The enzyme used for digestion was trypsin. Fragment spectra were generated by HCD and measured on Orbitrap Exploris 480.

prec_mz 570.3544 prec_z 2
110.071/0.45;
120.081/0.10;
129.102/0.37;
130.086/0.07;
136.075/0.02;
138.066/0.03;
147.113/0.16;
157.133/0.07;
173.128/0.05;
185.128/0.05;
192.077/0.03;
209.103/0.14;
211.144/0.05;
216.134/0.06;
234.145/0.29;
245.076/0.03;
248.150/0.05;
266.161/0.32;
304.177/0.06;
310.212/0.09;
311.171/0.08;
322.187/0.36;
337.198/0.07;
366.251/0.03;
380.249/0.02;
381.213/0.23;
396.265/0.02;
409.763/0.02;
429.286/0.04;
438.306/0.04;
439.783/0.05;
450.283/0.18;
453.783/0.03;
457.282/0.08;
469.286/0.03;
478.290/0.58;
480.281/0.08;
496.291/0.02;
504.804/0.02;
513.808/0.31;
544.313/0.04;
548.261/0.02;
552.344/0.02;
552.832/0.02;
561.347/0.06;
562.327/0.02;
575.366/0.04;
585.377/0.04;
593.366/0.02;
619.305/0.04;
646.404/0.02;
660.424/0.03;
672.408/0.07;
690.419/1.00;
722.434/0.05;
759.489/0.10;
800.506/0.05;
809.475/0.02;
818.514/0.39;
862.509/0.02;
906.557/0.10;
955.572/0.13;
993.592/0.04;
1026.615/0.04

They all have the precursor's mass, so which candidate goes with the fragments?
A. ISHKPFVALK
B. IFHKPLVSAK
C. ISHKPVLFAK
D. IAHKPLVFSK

It is D, IAHKPLVFSK. Matched b and y fragment ions: 5 for A, 4 for B, 4 for C and 21 for D.

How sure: 90%
Explained peaks: {"690.419": "y6", "478.290": "y8²⁺", "110.071": "H immonium", "818.514": "y7", "129.102": "y1-H2O", "322.187": "b3", "266.161": "int. HK", "513.808": "y9²⁺", "234.145": "y2", "381.213": "y3", "450.283": "b4", "147.113": "y1", "209.103": "int. AH", "955.572": "y8", "120.081": "F immonium", "906.557": "b8", "759.489": "b7", "310.212": "int. PLV", "480.281": "y4", "457.282": "int. PLVF", "130.086": "y1-NH3", "672.408": "y6-H2O", "337.198": "y6-NH3²⁺", "157.133": "a2", "216.134": "y2-H2O", "304.177": "b3-H2O", "561.347": "p-H2O²⁺", "185.128": "b2", "211.144": "int. PL", "800.506": "y7-H2O", "993.592": "b9", "544.313": "int. PLVFS", "438.306": "int. KPLV", "1026.615": "y9", "660.424": "b6", "469.286": "y8-H2O²⁺", "453.783": "b8²⁺", "593.366": "y5", "380.249": "b7²⁺", "504.804": "y9-H2O²⁺", "409.763": "y7²⁺"}